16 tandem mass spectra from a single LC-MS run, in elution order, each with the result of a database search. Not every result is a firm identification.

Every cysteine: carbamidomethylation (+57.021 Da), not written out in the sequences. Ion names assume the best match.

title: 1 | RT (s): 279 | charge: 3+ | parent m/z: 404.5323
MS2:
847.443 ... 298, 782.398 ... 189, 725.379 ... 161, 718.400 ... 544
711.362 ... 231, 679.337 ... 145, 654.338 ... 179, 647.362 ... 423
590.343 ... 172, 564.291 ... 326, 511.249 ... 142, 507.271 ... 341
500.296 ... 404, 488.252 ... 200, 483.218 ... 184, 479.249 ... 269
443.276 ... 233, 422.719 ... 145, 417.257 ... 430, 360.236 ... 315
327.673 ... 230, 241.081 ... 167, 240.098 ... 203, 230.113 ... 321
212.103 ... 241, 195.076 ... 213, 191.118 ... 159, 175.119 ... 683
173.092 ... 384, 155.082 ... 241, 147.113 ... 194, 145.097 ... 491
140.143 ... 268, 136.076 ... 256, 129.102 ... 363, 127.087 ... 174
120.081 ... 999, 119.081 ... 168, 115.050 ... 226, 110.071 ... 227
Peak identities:
  175.12 y_1 +R
  417.26 y_2 +K[+114.0429]
  564.29 y_3 +M[+15.9949]
  711.36 y_4 +F
  782.40 y_5 +A
  173.09 b_2 +AT
  500.30 y_3-CH4SO
  647.36 y_4-CH4SO
  718.40 y_5-CH4SO
  847.44 y_6-CH4SO
  511.25 y_7-H2O^2+
  155.08 b_2-H2O
  483.22 b_5-H2O
  145.10 a_2
  120.08 F immonium
Leading candidate: ATQEAFM[+15.9949]K[+114.0429]R (99%)
Mods: oxidation on M7 and a diglycine remnant of ubiquitin on K8
Explained intensity: 52%
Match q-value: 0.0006
Protein: Fructose-bisphosphate aldolase B (Aldob, Q91Y97)
Taxon: Mus musculus

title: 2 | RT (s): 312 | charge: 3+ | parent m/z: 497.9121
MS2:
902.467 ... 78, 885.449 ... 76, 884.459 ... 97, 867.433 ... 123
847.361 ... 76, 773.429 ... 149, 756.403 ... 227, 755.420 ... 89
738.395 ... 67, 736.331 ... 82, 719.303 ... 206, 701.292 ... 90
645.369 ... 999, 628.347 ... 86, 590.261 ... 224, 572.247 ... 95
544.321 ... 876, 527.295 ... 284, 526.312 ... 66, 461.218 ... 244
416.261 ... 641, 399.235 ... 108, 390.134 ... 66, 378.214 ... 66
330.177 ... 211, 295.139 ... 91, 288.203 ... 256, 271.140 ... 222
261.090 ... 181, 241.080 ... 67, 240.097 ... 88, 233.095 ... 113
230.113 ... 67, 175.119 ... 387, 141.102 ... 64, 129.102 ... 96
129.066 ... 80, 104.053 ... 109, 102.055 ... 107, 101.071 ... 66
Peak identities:
  175.12 y_1 +R
  288.20 y_2 +I
  416.26 y_3 +Q
  544.32 y_4 +Q
  645.37 y_5 +T
  773.43 y_6 +Q
  902.47 y_7 +E
  330.18 b_2 +SK[+114.0429]
  461.22 b_3 +M
  590.26 b_4 +E
  719.30 b_5 +E
  847.36 b_6 +Q
  399.24 y_3-NH3
  526.31 y_4-H2O
  527.30 y_4-NH3
  628.35 y_5-NH3
  755.42 y_6-H2O
  756.40 y_6-NH3
  378.21 y_6-H2O^2+
  884.46 y_7-H2O
  885.45 y_7-NH3
  572.25 b_4-H2O
  701.29 b_5-H2O
  230.11 int QT
  233.10 int ME-CO
  261.09 int ME
  390.13 int MEE
  101.07 Q immonium
  102.06 E immonium
  104.05 M immonium
Leading candidate: SK[+114.0429]MEEQTQQIR (99%)
Mods: a diglycine remnant of ubiquitin on K2
Explained intensity: 87%
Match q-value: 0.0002
Protein: Apolipoprotein E (Apoe, P08226)
Taxon: Mus musculus

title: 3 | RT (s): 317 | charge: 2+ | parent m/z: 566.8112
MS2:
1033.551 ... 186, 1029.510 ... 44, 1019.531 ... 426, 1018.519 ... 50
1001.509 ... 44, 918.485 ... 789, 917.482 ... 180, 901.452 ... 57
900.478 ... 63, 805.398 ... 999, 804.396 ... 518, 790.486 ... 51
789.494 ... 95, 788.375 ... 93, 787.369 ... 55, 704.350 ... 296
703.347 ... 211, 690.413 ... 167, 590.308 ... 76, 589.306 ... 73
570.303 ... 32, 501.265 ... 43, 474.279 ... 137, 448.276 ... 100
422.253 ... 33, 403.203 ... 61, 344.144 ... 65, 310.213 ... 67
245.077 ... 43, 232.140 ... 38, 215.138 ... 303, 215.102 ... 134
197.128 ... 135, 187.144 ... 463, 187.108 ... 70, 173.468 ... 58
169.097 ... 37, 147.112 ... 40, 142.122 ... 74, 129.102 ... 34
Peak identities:
  147.11 y_1 +K
  448.28 y_4 +STI
  690.41 y_5 +K[+114.0429]
  1033.55 y_8 +DEV
  215.10 b_2 +VD
  344.14 b_3 +E
  129.10 y_1-H2O
  187.11 a_2
Leading candidate: VDEVK[+114.0429]STIK (90%)
Mods: a diglycine remnant of ubiquitin on K5
Explained intensity: 12%
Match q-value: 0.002
Protein: Large ribosomal subunit protein uL1 (Rpl10a, P53026)
Taxon: Mus musculus

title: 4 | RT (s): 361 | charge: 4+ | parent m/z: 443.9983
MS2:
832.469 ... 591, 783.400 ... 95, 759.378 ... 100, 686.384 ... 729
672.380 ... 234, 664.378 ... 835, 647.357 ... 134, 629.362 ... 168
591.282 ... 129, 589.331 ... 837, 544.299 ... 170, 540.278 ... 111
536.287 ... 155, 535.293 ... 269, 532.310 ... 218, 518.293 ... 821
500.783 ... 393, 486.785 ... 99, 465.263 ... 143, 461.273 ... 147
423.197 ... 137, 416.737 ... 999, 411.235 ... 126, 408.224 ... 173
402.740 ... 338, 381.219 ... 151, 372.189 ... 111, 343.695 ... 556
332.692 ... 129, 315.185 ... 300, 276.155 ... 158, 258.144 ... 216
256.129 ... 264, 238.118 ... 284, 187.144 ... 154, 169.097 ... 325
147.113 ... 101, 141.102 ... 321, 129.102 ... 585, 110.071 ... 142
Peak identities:
  147.11 y_1 +K
  276.16 y_2 +E
  518.29 y_3 +K[+114.0429]
  589.33 y_4 +A
  686.38 y_5 +P
  343.70 y_5^2+
  664.38 b_6
  332.69 b_6^2+
  381.22 b_7^2+ +P
  832.47 b_8 +A
  416.74 b_8^2+
  465.26 b_9^2+ +P
  500.78 b_10^2+ +A
  544.30 b_11^2+ +S
  129.10 y_1-H2O
  258.14 y_2-H2O
  647.36 b_6-NH3
  408.22 b_8-NH3^2+
  535.29 b_11-H2O^2+
  141.10 int PA-CO
  169.10 int PA
  238.12 int PAS-H2O
  256.13 int PAS
  372.19 int K[+114.0429]E
  411.24 int PAK[+114.0429]
  423.20 int LDGH
  540.28 int PAK[+114.0429]E
  110.07 H immonium
Leading candidate: KLLDGHPAPASPAK[+114.0429]EK (99%)
Mods: a diglycine remnant of ubiquitin on K14
Explained intensity: 82%
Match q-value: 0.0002
Protein: Transmembrane protein 176B (Tmem176b, Q9R1Q6)
Taxon: Mus musculus

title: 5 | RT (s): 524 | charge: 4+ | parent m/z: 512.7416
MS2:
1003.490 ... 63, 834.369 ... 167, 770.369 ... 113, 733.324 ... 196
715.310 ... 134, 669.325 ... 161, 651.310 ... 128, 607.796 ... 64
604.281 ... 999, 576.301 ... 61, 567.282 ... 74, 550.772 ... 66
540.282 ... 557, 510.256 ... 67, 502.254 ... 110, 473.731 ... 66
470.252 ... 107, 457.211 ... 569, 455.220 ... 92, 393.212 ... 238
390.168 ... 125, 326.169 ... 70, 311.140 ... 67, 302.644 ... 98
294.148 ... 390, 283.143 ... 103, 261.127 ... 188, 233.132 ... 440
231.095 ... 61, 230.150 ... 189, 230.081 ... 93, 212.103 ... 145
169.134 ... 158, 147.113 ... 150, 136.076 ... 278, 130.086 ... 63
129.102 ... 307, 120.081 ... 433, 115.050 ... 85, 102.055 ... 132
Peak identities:
  147.11 y_1 +K
  294.15 y_2 +M[+15.9949]
  457.21 y_3 +Y
  604.28 y_4 +F
  302.64 y_4^2+
  733.32 y_5 +E
  834.37 y_6 +T
  261.13 b_2 +M[+15.9949]L
  390.17 b_3 +E
  1003.49 b_7
  550.77 b_8^2+ +P
  607.80 b_9^2+ +N
  129.10 y_1-H2O
  130.09 y_1-NH3
  230.15 y_2-CH4SO
  393.21 y_3-CH4SO
  540.28 y_4-CH4SO
  669.33 y_5-CH4SO
  715.31 y_5-H2O
  770.37 y_6-CH4SO
  326.17 b_3-CH4SO
  233.13 a_2
  212.10 int NP
  231.10 int TE
  283.14 int FY-CO
  311.14 int FY
  102.06 E immonium
  120.08 F immonium
  136.08 Y immonium
Leading candidate: M[+15.9949]LEEKK[+114.0429]NPNTEFYM[+15.9949]K (55%) or M[+15.9949]LEEK[+114.0429]KNPNTEFYM[+15.9949]K (40%)
Same sequence; the site is what is uncertain.

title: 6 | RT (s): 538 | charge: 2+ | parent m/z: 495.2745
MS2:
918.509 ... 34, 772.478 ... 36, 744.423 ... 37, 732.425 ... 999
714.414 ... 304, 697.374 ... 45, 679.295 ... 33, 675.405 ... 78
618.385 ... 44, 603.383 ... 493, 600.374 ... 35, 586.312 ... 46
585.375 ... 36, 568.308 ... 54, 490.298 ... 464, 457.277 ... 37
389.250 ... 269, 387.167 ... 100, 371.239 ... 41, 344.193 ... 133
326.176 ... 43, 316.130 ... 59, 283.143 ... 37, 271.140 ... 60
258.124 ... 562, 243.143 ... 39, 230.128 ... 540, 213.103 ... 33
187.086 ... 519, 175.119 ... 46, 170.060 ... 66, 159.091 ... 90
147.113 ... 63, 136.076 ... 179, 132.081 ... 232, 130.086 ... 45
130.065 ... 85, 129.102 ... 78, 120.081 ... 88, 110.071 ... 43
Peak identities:
  147.11 y_1 +K
  389.25 y_2 +K[+114.0429]
  490.30 y_3 +T
  603.38 y_4 +I
  732.43 y_5 +E
  918.51 y_6 +W
  258.12 b_2 +AW
  387.17 b_3 +E
  129.10 y_1-H2O
  130.09 y_1-NH3
  371.24 y_2-H2O
  585.38 y_4-H2O
  714.41 y_5-H2O
  230.13 a_2
  316.13 int WE
  344.19 int TK[+114.0429]
  457.28 int ITK[+114.0429]
  159.09 W immonium
Leading candidate: AWEITK[+114.0429]K (99%)
Mods: a diglycine remnant of ubiquitin on K6
Explained intensity: 70%
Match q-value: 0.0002

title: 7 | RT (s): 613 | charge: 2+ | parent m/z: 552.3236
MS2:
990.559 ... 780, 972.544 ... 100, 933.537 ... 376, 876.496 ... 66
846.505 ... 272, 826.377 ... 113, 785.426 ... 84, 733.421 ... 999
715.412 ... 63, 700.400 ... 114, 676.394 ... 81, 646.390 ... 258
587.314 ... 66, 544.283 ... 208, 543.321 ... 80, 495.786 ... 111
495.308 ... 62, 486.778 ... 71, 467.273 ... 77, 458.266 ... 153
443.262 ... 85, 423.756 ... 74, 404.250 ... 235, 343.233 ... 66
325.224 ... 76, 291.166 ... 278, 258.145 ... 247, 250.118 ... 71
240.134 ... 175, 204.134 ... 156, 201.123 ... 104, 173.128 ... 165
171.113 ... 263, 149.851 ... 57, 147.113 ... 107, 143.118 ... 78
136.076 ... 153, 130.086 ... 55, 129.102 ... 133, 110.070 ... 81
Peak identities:
  147.11 y_1 +K
  204.13 y_2 +G
  291.17 y_3 +S
  404.25 y_4 +L
  646.39 y_5 +K[+114.0429]
  733.42 y_6 +S
  846.51 y_7 +L
  423.76 y_7^2+
  933.54 y_8 +S
  467.27 y_8^2+
  990.56 y_9 +G
  495.79 y_9^2+
  171.11 b_2 +LG
  258.15 b_3 +S
  458.27 b_5 +LS
  700.40 b_6 +K[+114.0429]
  129.10 y_1-H2O
  130.09 y_1-NH3
  715.41 y_6-H2O
  972.54 y_9-H2O
  486.78 y_9-H2O^2+
  240.13 b_3-H2O
  143.12 a_2
  543.32 precursor-H2O^2+
  173.13 int SL-CO
  201.12 int SL
  443.26 int LSK[+114.0429]
Leading candidate: LGSLSK[+114.0429]LSGK (99%)
Mods: a diglycine remnant of ubiquitin on K6
Explained intensity: 83%
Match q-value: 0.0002
Protein: FERM, ARHGEF and pleckstrin domain-containing protein 1 (Farp1, F8VPU2)
Taxon: Mus musculus

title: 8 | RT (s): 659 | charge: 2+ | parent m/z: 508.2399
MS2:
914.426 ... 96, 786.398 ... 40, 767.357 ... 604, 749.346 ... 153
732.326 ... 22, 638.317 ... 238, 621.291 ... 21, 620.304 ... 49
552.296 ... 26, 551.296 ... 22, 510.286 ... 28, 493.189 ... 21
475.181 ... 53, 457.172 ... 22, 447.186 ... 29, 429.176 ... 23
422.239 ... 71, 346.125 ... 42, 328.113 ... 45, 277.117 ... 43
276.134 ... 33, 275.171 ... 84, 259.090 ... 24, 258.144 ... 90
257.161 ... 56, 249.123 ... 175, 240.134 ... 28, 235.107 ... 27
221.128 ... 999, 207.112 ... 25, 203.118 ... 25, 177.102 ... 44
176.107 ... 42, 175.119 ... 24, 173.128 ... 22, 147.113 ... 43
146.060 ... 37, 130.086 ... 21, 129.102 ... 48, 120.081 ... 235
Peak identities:
  147.11 y_1 +K
  275.17 y_2 +Q
  422.24 y_3 +F
  638.32 y_5 +ES
  767.36 y_6 +E
  914.43 y_7 +F
  249.12 b_2 +TF
  129.10 y_1-H2O
  130.09 y_1-NH3
  257.16 y_2-H2O
  258.14 y_2-NH3
  620.30 y_5-H2O
  621.29 y_5-NH3
  749.35 y_6-H2O
  221.13 a_2
  207.11 int SF-CO
  235.11 int SF
  259.09 int EE
  276.13 int FQ
  277.12 int FE
  328.11 int EES-H2O
  346.13 int EES
  120.08 F immonium
Leading candidate: TFEESFQK (99%)
Mods: none
Explained intensity: 86%
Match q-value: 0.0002
Protein: Carbamoyl-phosphate synthase [ammonia], mitochondrial (Cps1, Q8C196)
Taxon: Mus musculus

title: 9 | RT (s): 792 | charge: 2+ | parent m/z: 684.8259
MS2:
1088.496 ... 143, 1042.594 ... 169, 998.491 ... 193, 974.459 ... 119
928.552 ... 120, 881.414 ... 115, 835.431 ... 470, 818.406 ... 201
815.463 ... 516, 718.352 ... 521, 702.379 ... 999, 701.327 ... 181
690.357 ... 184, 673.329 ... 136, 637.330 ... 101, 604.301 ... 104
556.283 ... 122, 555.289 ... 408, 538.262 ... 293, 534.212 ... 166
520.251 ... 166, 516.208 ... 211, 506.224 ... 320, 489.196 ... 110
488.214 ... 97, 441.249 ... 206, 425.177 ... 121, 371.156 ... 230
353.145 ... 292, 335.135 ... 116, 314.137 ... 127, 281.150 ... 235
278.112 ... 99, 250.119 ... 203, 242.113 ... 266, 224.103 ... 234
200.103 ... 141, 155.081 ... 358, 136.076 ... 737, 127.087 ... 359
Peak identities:
  281.15 y_2 +YV
  637.33 y_4 +K[+114.0429]N
  835.43 y_6 +PT
  998.49 y_7 +Y
  155.08 b_2 +GP
  242.11 b_3 +S
  371.16 b_4 +E
  974.46 b_8
  1088.50 b_9 +N
  818.41 y_6-NH3
  224.10 b_3-H2O
  353.15 b_4-H2O
  516.21 b_5-H2O
  127.09 a_2
  250.12 int NY-CO
  278.11 int NY
  314.14 int PSE
  441.25 int PTK[+114.0429]
  520.25 int K[+114.0429]NY
  555.29 int PTK[+114.0429]N
  718.35 int PTK[+114.0429]NY
  136.08 Y immonium
Leading candidate: GPSEYPTK[+114.0429]NYV (99%)
Mods: a diglycine remnant of ubiquitin on K8
Explained intensity: 59%
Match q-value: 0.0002
Protein: Claudin-6 (Cldn6, Q9Z262)
Taxon: Mus musculus

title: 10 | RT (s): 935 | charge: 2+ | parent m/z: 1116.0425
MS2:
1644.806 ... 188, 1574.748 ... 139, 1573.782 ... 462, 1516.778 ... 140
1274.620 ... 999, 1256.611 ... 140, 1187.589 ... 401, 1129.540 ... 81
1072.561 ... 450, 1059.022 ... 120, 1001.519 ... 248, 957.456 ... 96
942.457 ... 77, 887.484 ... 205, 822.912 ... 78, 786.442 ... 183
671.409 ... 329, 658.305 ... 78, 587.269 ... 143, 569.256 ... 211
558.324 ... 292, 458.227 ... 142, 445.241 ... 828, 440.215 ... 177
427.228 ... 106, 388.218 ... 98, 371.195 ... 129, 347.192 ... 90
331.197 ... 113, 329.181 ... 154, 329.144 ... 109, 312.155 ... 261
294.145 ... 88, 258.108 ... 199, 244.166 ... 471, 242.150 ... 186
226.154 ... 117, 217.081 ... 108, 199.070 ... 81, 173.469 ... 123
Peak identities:
  244.17 y_2 +PK
  331.20 y_3 +S
  388.22 y_4 +G
  445.24 y_5 +G
  558.32 y_6 +I
  671.41 y_7 +L
  786.44 y_8 +D
  887.48 y_9 +T
  1001.52 y_10 +N
  1072.56 y_11 +A
  1187.59 y_12 +D
  1274.62 y_13 +S
  1573.78 y_15 +GK[+114.0429]
  1644.81 y_16 +A
  822.91 y_16^2+
  217.08 b_2 +ES
  458.23 b_4 +LQ
  587.27 b_5 +E
  658.31 b_6 +A
  957.46 b_8 +GK[+114.0429]
  226.15 y_2-H2O
  371.20 y_4-NH3
  427.23 y_5-H2O
  1256.61 y_13-H2O
  942.46 y_18-H2O^2+
  199.07 b_2-H2O
  312.16 b_3-H2O
  440.22 b_4-H2O
  569.26 b_5-H2O
  242.15 int LQ
  258.11 int QE
  329.14 int QEA
  329.18 int SLQ
Leading candidate: ESLQEAGK[+114.0429]SDANTDLIGGSPK (99%)
Mods: a diglycine remnant of ubiquitin on K8
Explained intensity: 91%
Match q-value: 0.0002
Protein: Monocarboxylate transporter 1 (Slc16a1, P53986)
Taxon: Mus musculus

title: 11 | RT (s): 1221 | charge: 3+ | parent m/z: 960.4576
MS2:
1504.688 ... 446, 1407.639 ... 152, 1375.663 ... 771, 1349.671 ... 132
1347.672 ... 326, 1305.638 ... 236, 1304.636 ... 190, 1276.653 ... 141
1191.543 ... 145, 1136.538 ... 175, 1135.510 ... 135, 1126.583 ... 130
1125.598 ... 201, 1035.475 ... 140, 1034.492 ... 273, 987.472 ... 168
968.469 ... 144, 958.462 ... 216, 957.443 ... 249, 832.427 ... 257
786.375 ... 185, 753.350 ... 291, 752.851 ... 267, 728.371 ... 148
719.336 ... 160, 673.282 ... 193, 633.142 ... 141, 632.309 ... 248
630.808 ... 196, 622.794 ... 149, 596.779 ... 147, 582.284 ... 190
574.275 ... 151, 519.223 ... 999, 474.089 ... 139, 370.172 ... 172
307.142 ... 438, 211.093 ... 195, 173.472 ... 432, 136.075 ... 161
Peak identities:
  307.14 y_2 +CK
  519.22 y_4 +PD
  632.31 y_5 +L
  719.34 y_6 +S
  832.43 y_7 +L
  1034.49 y_9 +SD
  1135.51 y_10 +T
  1407.64 y_13 +GSQ
  1504.69 y_14 +P
  752.85 y_14^2+
  728.37 b_6
  957.44 b_9 +GGD
  1191.54 b_11 +YA
  1304.64 b_12 +L
  1375.66 b_13 +A
  958.46 b_19-NH3^2+
  1347.67 a_13
  370.17 int PGSQ
  136.08 Y immonium
  753.35 y_14^2+ isotope
  1305.64 b_12 isotope
Leading candidate: RNTGGK[+114.0429]GGDYALAPGSQTSDLSLPDCK (99%)
Mods: a diglycine remnant of ubiquitin on K6
Explained intensity: 65%
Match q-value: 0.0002

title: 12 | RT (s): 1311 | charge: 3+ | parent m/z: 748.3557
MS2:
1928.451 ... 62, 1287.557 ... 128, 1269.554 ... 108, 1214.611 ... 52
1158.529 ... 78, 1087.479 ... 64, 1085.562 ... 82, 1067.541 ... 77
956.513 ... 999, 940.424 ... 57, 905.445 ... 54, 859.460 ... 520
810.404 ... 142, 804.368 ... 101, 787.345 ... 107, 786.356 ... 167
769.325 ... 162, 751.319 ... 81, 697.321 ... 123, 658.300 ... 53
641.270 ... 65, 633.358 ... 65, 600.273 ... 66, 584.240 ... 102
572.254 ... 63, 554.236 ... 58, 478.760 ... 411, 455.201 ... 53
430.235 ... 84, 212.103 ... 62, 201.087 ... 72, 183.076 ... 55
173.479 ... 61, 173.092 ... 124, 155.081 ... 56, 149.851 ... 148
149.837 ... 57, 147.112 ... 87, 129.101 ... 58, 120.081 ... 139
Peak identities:
  147.11 y_1 +K
  633.36 y_5
  859.46 y_7 +PE
  430.24 y_7^2+
  956.51 y_8 +P
  478.76 y_8^2+
  1085.56 y_9 +E
  1214.61 y_10 +E
  201.09 b_2 +EA
  572.25 b_5 +FSH
  787.35 b_7 +SQ
  1158.53 b_9 +K[+114.0429]E
  1287.56 b_10 +E
  129.10 y_1-H2O
  1067.54 y_9-H2O
  183.08 b_2-H2O
  554.24 b_5-H2O
  641.27 b_6-H2O
  769.33 b_7-H2O
  1269.55 b_10-H2O
  173.09 a_2
  584.24 int PPEME
  600.27 int PEMEL
  697.32 int PPEMEL
  120.08 F immonium
Leading candidate: EAFSHSQK[+114.0429]EEPPEMELLK (90%)
Mods: a diglycine remnant of ubiquitin on K8
Explained intensity: 76%
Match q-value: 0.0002
Protein: Trafficking protein particle complex 8 (Trappc8, A0A286YCX6)
Taxon: Mus musculus

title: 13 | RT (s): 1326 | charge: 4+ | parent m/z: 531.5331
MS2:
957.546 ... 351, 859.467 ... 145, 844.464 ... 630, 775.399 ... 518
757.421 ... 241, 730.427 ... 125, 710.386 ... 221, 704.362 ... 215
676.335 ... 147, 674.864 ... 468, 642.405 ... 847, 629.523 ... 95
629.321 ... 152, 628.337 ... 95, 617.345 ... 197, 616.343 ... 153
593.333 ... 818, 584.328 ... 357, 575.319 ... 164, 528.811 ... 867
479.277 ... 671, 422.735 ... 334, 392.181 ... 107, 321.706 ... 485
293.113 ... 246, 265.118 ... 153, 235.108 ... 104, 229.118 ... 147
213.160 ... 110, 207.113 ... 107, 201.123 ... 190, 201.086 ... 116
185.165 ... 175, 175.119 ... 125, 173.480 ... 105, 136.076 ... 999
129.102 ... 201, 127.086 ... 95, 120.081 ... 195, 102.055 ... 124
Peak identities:
  175.12 y_1 +R
  642.41 y_4 +PK[+114.0429]K
  321.71 y_4^2+
  844.46 y_6 +SD
  422.74 y_6^2+
  957.55 y_7 +L
  479.28 y_7^2+
  528.81 y_8^2+ +V
  593.33 y_9^2+ +E
  674.86 y_10^2+ +Y
  710.39 y_11^2+ +A
  575.32 b_5
  704.36 b_6 +E
  775.40 b_7 +A
  584.33 y_9-H2O^2+
  185.17 int VL-CO
  201.09 int AE
  201.12 int LS
  207.11 int AY-CO
  213.16 int VL
  229.12 int EV
  235.11 int AY
  265.12 int YE-CO
  293.11 int YE
  392.18 int YEV
  102.06 E immonium
  120.08 F immonium
  136.08 Y immonium
Leading candidate: FKEVAEAYEVLSDPK[+114.0429]KR (55%) or FKEVAEAYEVLSDPKK[+114.0429]R (45%)
Same sequence; the site is what is uncertain.
Protein: DnaJ homolog subfamily B member 4 (Dnajb4, Q9D832)
Taxon: Mus musculus

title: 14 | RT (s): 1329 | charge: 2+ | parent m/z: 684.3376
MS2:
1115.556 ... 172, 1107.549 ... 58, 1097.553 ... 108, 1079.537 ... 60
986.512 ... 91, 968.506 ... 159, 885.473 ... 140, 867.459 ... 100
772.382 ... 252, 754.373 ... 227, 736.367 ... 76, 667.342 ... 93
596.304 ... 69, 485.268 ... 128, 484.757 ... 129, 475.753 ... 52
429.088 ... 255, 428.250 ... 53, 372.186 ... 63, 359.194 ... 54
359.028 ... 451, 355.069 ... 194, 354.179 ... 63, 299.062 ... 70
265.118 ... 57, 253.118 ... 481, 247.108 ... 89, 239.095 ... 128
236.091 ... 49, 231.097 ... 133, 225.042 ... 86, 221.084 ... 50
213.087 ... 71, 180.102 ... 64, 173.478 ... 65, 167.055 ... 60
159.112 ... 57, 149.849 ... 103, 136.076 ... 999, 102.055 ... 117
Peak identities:
  253.12 y_2 +YA
  754.37 y_7
  372.19 b_2 +EK[+114.0429]
  485.27 b_3 +L
  772.38 b_6 +EAS
  885.47 b_7 +I
  986.51 b_8 +T
  1115.56 b_9 +E
  354.18 b_2-H2O
  667.34 b_5-H2O
  867.46 b_7-H2O
  968.51 b_8-H2O
  484.76 b_8-H2O^2+
  1097.55 b_9-H2O
  102.06 a_1
  213.09 int TE-H2O
  231.10 int TE
  136.08 Y immonium
Leading candidate: EK[+114.0429]LEASITEYA (99%)
Mods: a diglycine remnant of ubiquitin on K2
Explained intensity: 62%
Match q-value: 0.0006
Protein: Thioredoxin (Txn, P10639)
Taxon: Mus musculus

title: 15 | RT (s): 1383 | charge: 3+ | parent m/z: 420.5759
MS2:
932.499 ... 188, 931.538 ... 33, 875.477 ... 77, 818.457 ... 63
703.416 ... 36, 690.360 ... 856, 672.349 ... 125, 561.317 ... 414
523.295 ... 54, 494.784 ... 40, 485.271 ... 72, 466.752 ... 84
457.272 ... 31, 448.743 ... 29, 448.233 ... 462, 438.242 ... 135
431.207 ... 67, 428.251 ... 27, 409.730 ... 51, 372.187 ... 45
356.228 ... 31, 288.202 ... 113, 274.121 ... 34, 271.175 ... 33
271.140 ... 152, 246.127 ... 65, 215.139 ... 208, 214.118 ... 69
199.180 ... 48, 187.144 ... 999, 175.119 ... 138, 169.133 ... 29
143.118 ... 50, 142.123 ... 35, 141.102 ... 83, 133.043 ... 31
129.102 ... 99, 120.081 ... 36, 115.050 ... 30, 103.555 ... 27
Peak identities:
  175.12 y_1 +R
  288.20 y_2 +L
  448.23 y_3 +C
  561.32 y_4 +I
  690.36 y_5 +E
  932.50 y_6 +K[+114.0429]
  466.75 y_6^2+
  523.30 y_7^2+ +L
  215.14 b_2 +TL
  271.18 y_2-NH3
  431.21 y_3-NH3
  672.35 y_5-H2O
  187.14 a_2
  246.13 int IC-CO
  274.12 int IC
  356.23 int LK[+114.0429]
  372.19 int K[+114.0429]E
  485.27 int LK[+114.0429]E
  133.04 C(cam) immonium
Leading candidate: TLLK[+114.0429]EICLR (99%)
Mods: a diglycine remnant of ubiquitin on K4
Explained intensity: 77%
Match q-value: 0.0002

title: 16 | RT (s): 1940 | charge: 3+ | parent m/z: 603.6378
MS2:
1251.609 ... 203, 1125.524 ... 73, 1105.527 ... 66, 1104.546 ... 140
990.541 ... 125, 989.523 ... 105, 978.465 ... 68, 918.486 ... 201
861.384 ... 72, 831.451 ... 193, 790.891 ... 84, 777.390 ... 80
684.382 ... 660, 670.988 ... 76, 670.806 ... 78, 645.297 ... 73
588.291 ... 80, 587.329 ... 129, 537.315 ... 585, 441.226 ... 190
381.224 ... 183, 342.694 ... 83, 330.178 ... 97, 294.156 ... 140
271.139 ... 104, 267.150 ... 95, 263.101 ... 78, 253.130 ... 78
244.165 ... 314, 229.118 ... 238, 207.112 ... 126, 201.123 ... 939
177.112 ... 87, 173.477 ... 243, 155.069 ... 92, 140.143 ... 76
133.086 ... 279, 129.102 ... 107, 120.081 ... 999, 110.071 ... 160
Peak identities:
  244.17 y_2 +PK
  381.22 y_3 +H
  537.32 y_5 +GV
  684.38 y_6 +F
  342.69 y_6^2+
  831.45 y_7 +F
  918.49 y_8 +S
  989.52 y_9 +A
  1104.55 y_10 +D
  1251.61 y_11 +F
  790.89 y_13^2+ +SK[+114.0429]
  229.12 b_2 +DL
  978.47 b_8
  1125.52 b_9 +F
  129.10 y_1-H2O
  271.14 b_4-NH3^2+
  201.12 a_2
  263.10 int FD
  294.16 int GVH
  330.18 int SK[+114.0429]
  441.23 int FGVH
  110.07 H immonium
  120.08 F immonium
Leading candidate: DLSK[+114.0429]FDASFFGVHPK (99%)
Mods: a diglycine remnant of ubiquitin on K4
Explained intensity: 76%
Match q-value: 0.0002
Protein: Fatty acid synthase (Fasn, P19096)
Taxon: Mus musculus

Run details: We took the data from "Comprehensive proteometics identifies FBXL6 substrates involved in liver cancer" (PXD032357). Derived from Mus musculus. Sample details: material: liver tissue; health: hepatocellular carcinoma. Digestion: trypsin. Acquisition details: instrument Orbitrap Fusion, fragmentation HCD.